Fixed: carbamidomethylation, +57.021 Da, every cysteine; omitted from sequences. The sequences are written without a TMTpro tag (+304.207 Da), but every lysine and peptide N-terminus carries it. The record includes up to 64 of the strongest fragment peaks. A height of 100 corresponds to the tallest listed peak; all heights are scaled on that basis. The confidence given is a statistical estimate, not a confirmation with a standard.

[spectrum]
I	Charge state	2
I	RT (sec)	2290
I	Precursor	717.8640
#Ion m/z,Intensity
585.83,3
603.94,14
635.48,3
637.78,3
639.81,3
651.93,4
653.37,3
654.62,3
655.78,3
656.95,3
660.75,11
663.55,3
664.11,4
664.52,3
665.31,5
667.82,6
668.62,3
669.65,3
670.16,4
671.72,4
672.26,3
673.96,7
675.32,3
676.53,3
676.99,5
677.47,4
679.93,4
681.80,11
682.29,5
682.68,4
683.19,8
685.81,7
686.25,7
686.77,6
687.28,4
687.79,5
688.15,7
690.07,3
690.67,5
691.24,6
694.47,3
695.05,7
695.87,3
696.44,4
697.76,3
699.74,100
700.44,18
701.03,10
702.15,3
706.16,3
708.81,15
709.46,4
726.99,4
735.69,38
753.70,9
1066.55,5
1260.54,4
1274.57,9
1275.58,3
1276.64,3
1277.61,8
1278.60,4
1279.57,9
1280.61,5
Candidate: GYFQHEGHR
Reliability: 0.90
Could also be: none found
Theoretical neutral mass: 1433.7125 Da | Mass error: +0.7 ppm | Observed mass: 1433.713 Da | Order not fixed by the main ion series: G1-F3, Q4-E6, G7-H8
Peak assignments: 672.26 -> b3, 708.81 -> precursor-H2O++, 1066.55 -> b6, 1260.54 -> b8

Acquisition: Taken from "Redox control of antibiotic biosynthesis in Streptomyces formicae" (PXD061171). This one is from Streptomyces formicae. The sample: material: whole-cell biomass; medium: SFM agar; time: 5 days growth. Proteins were proteolysed with trypsin. The fragmentation method was CID, and the measurements were made on Orbitrap Eclipse. Low-resolution MS/MS; allow 0.5 m/z on fragment masses.